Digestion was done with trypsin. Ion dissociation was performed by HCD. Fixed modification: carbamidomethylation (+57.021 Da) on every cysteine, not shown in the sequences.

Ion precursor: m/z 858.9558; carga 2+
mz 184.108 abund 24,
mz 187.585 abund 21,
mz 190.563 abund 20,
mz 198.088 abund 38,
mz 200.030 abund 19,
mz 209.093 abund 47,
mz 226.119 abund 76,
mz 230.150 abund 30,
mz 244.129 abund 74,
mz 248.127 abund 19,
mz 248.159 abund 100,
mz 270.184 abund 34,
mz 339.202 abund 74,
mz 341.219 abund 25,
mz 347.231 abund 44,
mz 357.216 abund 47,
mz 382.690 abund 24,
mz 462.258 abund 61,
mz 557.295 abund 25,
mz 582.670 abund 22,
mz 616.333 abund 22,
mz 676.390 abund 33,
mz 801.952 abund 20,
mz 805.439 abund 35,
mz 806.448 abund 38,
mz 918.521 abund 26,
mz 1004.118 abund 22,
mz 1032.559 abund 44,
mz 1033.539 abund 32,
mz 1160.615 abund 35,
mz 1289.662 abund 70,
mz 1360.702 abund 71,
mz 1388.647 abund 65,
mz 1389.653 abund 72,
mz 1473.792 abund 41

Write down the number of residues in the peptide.
The peptide has 15 residues.

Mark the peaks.
226.119 b2-H2O, 230.150 y2-H2O, 244.129 b2, 248.159 y2, 339.202 b3-H2O, 347.231 y3, 357.216 b3, 462.258 y4, 557.295 b5, 676.390 y6, 805.439 y7, 918.521 y8, 1032.559 y9, 1160.615 y10, 1289.662 y11, 1360.702 y12, 1473.792 y13

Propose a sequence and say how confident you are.
1. DKLAEQNLETLDVTK (99%)

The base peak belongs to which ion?
m/z 248.159 is identified as y2, representing the last 2 residues (TK), charge 1+.

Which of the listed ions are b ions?
b2, b3 and b5.

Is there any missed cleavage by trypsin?
The peptide has 1, after K2.